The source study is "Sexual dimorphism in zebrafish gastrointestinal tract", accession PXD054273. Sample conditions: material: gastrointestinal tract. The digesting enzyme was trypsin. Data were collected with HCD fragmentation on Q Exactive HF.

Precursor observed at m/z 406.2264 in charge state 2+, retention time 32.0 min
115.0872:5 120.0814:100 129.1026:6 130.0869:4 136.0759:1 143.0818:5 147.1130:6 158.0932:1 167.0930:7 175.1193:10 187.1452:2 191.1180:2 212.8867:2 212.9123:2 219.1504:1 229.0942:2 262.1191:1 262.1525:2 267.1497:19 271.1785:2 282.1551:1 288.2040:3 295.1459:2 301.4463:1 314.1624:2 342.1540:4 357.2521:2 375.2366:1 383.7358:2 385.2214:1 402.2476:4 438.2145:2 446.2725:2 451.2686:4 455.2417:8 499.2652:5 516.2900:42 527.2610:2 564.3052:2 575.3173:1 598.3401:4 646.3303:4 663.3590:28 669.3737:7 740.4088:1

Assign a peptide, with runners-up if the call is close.
AAAFYIR
Confidence: 99%

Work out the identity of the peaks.
115.0872 a2; 120.0814 imm(F); 136.0759 imm(Y); 143.0818 b2; 158.0932 y1-NH3; 175.1193 y1; 271.1785 y2-NH3; 288.2040 y2; 451.2686 y3; 598.3401 y4; 669.3737 y5; 740.4088 y6

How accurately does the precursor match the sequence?
m/z (calc) = 406.2267; error = -0.7 ppm.

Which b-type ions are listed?
b2.

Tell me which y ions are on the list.
y1, y2, y3, y4, y5 and y6.